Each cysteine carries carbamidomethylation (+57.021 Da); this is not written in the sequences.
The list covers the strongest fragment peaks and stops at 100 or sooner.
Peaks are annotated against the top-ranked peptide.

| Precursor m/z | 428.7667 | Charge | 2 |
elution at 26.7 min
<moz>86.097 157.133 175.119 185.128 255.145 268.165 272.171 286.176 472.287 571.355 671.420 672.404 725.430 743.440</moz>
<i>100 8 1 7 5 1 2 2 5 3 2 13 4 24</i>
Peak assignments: 175.119 y1+ | 472.287 y4+ | 672.404 y6+ | 743.440 y7+ | 185.128 b2+ | 725.430 y7-H2O+ | 157.133 a2+ | 86.097 immonium L/I
ID: LASIAP[Oxidation]LR
Posterior probability: 70%
Precursor neutral mass: 855.519 Da

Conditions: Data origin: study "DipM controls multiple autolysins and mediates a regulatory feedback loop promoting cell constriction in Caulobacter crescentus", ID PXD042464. The sample analysed here came from Caulobacter vibrioides. Recorded for this sample: strain: NA1000 derivative; material: cells; extract: anti-FLAG co-immunoprecipitation after formaldehyde crosslinking. Digested with trypsin. The spectra come from Q Exactive Plus, and fragmentation was by HCD.